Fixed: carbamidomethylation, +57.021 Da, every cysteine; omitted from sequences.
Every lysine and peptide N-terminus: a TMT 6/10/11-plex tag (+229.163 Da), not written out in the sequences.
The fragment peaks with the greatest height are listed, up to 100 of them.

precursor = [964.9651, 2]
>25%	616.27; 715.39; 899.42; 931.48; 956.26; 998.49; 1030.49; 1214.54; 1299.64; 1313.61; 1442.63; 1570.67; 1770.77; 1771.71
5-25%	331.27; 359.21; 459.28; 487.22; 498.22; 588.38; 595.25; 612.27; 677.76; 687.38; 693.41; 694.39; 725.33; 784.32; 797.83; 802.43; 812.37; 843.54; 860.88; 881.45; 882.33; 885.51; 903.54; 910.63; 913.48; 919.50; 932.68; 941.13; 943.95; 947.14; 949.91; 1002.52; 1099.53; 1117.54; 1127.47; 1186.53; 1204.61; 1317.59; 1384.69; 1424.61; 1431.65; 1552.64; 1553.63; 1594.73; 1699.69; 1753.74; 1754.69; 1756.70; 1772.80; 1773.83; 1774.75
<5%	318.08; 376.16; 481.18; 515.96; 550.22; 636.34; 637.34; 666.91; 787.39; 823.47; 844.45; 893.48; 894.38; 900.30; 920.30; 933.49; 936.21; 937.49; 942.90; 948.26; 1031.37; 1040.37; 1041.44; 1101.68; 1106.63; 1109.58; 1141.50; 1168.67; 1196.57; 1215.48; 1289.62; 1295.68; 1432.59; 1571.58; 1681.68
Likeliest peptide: EQEVSEVSSLNYCR - near certain, 99%
Modified residues: only the fixed ones; Molecular formula: C77[13C]4H130N21[15N]O30S; Explained intensity: 75%; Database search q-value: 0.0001; From protein: Zinc finger protein Rlf (RLF, Q13129); Organism: Homo sapiens; Measured neutral mass: 1927.916 Da; Order not shown by the fragments: none
Explained peaks: y2-NH3 = 318.08; a1 = 331.27; b1 = 359.21; a2 = 459.28; y3-NH3 = 481.18; b2 = 487.22; y3 = 498.22; a3 = 588.38; y4-NH3 = 595.25; y4 = 612.27; b3 = 616.27; a4 = 687.38; b4 = 715.39; y5 = 725.33; b5-H2O = 784.32; b5 = 802.43; y6 = 812.37; y7-H2O = 881.45; y7-NH3 = 882.33; y7 = 899.42; y7 isotope = 900.30; a6 = 903.54; b6-H2O = 913.48; b6 = 931.48; b6 isotope = 932.68; precursor-H2O 2+ = 956.26; y8 = 998.49; a7 = 1002.52; b7 = 1030.49; b7 isotope = 1031.37; b8-H2O = 1099.53; y9-H2O = 1109.58; b8 = 1117.54; y9 = 1127.47; b9-H2O = 1186.53; y10-H2O = 1196.57; b9 = 1204.61; y10 = 1214.54; y10 isotope = 1215.48; a10 = 1289.62; y11-H2O = 1295.68; b10-H2O = 1299.64; y11 = 1313.61; b10 = 1317.59; y12-H2O = 1424.61; b11 = 1431.65; b11 isotope = 1432.59; y12 = 1442.63; y13-H2O = 1552.64; y13-NH3 = 1553.63; y13 = 1570.67; y13 isotope = 1571.58; b12 = 1594.73; b13 = 1754.69

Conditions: Species of origin: Homo sapiens. Conditions of this sample: run type: fraction series; strain: Jurkat; material: cells; health: T-cell acute lymphoblastic leukemia cell line; time: 4 hours; tmt channels: vehicle (DMSO) x3, ALV1 1 µM, ALV2 1 µM; fraction: 6. Protease used: trypsin. Measured on Orbitrap Fusion Lumos (CID). Fragment m/z values are accurate only to about 0.5.